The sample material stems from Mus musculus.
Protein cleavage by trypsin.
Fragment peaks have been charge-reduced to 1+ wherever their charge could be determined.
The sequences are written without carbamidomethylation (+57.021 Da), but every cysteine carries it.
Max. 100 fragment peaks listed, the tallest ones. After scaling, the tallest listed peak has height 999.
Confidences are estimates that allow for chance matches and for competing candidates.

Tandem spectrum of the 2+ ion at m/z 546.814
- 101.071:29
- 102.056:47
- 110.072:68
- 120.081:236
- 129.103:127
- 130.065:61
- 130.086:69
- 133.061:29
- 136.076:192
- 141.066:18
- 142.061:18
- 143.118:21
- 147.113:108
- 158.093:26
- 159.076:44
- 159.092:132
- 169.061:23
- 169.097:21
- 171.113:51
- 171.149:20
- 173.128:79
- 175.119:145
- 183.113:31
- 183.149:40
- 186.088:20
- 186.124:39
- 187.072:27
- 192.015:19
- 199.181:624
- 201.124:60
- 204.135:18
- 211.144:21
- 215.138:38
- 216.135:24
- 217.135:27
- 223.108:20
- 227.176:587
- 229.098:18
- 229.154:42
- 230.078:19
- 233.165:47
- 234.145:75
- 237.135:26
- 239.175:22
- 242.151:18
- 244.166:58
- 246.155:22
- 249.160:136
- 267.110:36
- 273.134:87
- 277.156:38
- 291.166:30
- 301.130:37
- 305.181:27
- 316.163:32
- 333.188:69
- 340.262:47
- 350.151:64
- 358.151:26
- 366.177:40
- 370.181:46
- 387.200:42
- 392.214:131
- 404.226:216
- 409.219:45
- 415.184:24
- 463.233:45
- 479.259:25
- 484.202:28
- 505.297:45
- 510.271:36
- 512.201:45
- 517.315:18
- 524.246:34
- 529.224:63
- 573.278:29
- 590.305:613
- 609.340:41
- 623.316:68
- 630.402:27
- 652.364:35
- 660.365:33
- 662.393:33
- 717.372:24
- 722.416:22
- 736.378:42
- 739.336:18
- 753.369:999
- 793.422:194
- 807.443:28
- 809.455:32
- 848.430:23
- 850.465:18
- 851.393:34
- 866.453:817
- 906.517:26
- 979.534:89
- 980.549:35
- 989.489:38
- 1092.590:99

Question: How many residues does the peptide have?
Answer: The peptide is 9 residues long.

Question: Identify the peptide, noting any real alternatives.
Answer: {"LLIYWASAR": 0.99}

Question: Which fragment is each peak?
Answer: 136.076 [immonium Y] | 141.066 [int(AS-H2O)] | 158.093 [y(1)-NH3+] | 159.076 [int(AS)] | 159.092 [immonium W] | 175.119 [y(1)+] | 199.181 [a(2)+] | 227.176 [b(2)+] | 246.155 [y(2)+] | 249.160 [int(IY-CO)] | 277.156 [int(IY)] | 316.163 [y(3)-NH3+] | 333.188 [y(3)+] | 340.262 [b(3)+] | 350.151 [int(YW)] | 387.200 [y(4)-NH3+] | 404.226 [y(4)+] | 463.233 [int(IYW)] | 573.278 [y(5)-NH3+] | 590.305 [y(5)+] | 753.369 [y(6)+] | 866.453 [y(7)+] | 979.534 [y(8)+]

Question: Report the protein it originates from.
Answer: CC49 Fab (Igkv8-30, A2NC20), residues 72 to 80.

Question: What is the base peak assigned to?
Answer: The peak at m/z 753.369 comes from y(6)+, that is, the last 6 residues (YWASAR), charge 1+.